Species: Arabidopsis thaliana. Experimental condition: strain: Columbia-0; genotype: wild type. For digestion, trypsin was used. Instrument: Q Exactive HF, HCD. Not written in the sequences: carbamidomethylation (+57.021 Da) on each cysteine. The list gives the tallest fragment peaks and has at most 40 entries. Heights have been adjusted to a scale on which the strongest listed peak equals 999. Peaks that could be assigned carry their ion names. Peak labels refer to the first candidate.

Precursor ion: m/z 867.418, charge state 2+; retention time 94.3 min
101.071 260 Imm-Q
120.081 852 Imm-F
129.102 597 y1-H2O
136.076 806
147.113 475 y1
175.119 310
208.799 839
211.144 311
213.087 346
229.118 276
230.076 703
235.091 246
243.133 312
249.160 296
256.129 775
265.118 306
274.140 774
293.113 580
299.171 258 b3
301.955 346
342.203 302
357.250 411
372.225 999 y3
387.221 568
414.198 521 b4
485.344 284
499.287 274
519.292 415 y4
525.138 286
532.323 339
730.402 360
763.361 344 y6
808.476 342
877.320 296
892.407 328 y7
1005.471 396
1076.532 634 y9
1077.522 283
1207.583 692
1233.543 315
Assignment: LGQDLMALEEDFPQK (prob. 90%)
Modifications: none
Formula: C76H120N18O26S
Calculated mass: 1732.8342 Da
Precursor neutral mass: 1732.821 Da